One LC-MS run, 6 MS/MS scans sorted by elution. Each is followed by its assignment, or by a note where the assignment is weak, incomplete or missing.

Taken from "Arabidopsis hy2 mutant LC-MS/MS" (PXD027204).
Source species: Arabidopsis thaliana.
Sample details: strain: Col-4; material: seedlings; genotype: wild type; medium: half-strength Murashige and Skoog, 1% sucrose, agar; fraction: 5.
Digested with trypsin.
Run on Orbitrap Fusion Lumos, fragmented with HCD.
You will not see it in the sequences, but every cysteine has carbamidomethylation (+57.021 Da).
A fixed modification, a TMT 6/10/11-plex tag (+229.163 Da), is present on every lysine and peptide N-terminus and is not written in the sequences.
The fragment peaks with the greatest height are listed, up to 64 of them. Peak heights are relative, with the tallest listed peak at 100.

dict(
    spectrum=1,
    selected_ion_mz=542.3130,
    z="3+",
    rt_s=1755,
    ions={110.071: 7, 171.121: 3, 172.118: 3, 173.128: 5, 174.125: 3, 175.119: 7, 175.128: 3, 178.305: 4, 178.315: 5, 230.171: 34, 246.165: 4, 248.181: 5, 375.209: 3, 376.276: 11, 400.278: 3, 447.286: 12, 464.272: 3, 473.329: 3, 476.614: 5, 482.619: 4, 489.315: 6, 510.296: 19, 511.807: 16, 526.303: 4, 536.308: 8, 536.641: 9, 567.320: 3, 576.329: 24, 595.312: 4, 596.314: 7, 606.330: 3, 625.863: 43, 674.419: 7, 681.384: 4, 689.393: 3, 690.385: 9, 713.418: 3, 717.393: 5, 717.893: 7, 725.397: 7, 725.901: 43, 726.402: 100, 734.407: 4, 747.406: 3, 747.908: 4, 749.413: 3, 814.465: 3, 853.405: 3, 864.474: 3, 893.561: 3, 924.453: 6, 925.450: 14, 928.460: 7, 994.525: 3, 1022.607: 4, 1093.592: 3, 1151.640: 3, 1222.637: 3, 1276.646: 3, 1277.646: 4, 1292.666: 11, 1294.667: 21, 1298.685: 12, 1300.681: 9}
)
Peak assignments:
110.071,imm H
175.119,y1
230.171,cleaved tag
536.308,prec-H2O³⁺
536.641,prec-NH3³⁺
674.419,y6
713.418,b6
717.393,b13-NH3²⁺
717.893,b13-NH3²⁺ iso1
814.465,b7
Possible peptides:
  QVAAGGTHSVVLTR (prob. 80%)

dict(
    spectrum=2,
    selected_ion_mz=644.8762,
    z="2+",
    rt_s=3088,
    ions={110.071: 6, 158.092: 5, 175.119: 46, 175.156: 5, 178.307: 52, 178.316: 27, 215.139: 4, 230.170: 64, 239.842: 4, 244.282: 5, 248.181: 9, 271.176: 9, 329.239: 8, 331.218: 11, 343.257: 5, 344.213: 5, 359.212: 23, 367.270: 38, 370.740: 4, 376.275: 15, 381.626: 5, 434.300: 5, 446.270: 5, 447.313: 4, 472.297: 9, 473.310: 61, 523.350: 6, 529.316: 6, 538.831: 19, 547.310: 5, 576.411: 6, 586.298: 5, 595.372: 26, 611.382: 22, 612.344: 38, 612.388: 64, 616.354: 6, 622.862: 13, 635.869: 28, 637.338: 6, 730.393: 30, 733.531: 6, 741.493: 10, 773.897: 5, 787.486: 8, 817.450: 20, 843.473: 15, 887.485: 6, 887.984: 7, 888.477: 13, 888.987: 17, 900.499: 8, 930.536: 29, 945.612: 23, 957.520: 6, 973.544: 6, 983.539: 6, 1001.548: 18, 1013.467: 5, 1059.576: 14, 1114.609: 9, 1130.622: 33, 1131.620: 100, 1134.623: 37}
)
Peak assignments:
158.092,y1-NH3
175.119,y1
230.170,cleaved tag
271.176,y2-NH3
331.218,a1
359.212,b1
446.270,y4
472.297,b2
529.316,b3
616.354,b4
635.869,prec-H2O²⁺
730.393,b5
817.450,y8
843.473,b6
900.499,b7
930.536,y9
973.544,a8
983.539,b8-H2O
1001.548,b8
Possible peptides:
  ELGSNLGTIR (prob. 99%)
Order taken from the database: none

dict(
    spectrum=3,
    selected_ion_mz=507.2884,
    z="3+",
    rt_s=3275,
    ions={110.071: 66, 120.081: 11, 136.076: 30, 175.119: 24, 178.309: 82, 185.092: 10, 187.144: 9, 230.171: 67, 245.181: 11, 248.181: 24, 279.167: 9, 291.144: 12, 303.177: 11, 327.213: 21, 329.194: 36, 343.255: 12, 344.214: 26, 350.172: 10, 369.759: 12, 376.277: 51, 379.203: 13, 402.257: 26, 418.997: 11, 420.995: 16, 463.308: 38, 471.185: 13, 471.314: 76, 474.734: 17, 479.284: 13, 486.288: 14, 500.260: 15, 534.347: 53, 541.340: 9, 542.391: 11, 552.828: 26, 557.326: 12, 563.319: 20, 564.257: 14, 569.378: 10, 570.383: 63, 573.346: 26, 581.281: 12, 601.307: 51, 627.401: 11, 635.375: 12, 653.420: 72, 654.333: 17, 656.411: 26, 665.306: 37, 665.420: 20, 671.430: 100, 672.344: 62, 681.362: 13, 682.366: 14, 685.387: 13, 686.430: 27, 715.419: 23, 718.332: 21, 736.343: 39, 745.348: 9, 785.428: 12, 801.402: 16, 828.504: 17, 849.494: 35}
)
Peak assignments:
175.119,y1
230.171,cleaved tag
303.177,y3
343.255,b1
471.314,b3
500.260,y5-CH4SO
542.391,a4
564.257,y5
570.383,b4
601.307,y6-CH4SO
653.420,b5-H2O
665.306,y6
671.430,b5
672.344,y7-CH4SO
718.332,y7-H2O
736.343,y7
785.428,y8-CH4SO
Possible peptides:
  LGAVTIATNM[+15.9949]AGR (prob. 99%)
Order taken from the database: G2-A3, N9-M10, A11-G12
Probable co-eluting peptide: GVVTEIIHDPGR/3 at m/z 507.96, with y3 329.194, y5 581.281, b5 715.419, b6 828.504

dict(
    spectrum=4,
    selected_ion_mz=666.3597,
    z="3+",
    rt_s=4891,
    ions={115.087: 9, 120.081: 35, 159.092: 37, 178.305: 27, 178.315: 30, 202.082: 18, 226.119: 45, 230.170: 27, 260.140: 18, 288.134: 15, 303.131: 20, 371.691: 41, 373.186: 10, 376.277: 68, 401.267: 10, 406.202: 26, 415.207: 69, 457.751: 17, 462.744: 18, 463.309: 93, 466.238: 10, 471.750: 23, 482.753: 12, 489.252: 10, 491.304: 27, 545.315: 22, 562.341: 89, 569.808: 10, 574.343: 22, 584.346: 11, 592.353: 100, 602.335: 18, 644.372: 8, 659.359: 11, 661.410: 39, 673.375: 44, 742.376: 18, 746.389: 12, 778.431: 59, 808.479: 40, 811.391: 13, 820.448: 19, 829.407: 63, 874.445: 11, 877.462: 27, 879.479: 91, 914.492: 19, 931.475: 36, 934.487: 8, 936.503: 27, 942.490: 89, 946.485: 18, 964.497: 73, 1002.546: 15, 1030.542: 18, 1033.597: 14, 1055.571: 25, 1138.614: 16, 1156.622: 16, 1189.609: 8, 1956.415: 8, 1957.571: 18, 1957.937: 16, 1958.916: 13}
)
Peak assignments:
120.081,imm F
230.170,cleaved tag
373.186,internal PQF
376.277,y1
491.304,y2
545.315,b3
562.341,y3
661.410,y4
673.375,b4
808.479,y5
820.448,b5
877.462,b6
936.503,a7
946.485,b7-H2O
964.497,b7
1033.597,y7
1189.609,b9
Possible peptides:
  SLDQFGSPQFVADK (prob. 90%)
Order taken from the database: S1-D3, P8-Q9

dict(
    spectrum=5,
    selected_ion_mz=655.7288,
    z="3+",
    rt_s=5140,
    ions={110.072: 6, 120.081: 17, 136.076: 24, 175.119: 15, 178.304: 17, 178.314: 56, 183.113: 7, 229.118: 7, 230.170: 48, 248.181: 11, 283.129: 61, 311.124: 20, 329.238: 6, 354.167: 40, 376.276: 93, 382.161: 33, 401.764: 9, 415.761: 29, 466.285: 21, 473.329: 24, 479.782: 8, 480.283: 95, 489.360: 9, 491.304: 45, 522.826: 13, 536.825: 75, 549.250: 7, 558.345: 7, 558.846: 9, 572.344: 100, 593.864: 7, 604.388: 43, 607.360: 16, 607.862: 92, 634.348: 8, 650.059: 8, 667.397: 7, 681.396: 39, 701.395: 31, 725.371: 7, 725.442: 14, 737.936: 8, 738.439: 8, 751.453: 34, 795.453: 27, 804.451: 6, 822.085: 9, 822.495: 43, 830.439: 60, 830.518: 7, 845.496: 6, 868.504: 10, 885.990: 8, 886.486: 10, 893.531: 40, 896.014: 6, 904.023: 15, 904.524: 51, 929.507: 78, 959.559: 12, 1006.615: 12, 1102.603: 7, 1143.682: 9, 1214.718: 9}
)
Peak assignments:
120.081,imm F
229.118,internal LD
230.170,cleaved tag
376.276,y1
415.761,b3²⁺
480.283,b4²⁺
491.304,y2
536.825,b5²⁺
572.344,b6²⁺
604.388,y3
607.862,b7²⁺
681.396,b8²⁺
737.936,b9²⁺
738.439,b9²⁺ iso1
751.453,y4
795.453,b10²⁺
822.495,y5
830.518,b3
893.531,y6
959.559,b4
1006.615,y7
1143.682,b6
1214.718,b7
Possible peptides:
  KNEEIAAFLDK (prob. 99%)
Order taken from the database: K1-E3

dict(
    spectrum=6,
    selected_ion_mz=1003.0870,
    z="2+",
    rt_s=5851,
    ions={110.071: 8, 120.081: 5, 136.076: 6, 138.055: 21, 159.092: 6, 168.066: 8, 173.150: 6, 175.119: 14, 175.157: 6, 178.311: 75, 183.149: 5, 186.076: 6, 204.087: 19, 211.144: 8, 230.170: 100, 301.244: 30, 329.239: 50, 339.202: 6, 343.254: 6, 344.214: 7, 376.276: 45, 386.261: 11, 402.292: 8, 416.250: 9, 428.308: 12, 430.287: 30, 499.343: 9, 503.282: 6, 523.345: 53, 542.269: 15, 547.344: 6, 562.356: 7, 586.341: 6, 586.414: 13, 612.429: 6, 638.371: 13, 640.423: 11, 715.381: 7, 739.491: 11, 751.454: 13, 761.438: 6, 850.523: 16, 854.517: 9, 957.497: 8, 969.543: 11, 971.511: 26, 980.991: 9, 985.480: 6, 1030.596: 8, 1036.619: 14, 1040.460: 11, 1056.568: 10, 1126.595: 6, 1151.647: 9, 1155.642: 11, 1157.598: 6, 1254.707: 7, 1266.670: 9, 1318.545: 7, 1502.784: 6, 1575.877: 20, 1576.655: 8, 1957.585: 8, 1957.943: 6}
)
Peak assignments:
120.081,imm F
183.149,internal PL-CO
211.144,internal PL
230.170,cleaved tag
301.244,a1
329.239,b1
376.276,y1
402.292,a2
430.287,b2
499.343,a3
523.345,y2
612.429,a4
638.371,y3
640.423,b4
739.491,b5
751.454,y4
850.523,y5
854.517,b6
969.543,b7
1036.619,y7
1056.568,b8
1151.647,y8
1155.642,b9
1254.707,b10
1266.670,y9
1575.877,y12
Possible peptides:
  VTPLVDDSVVIDFK (prob. 99%)
Order taken from the database: P3-L4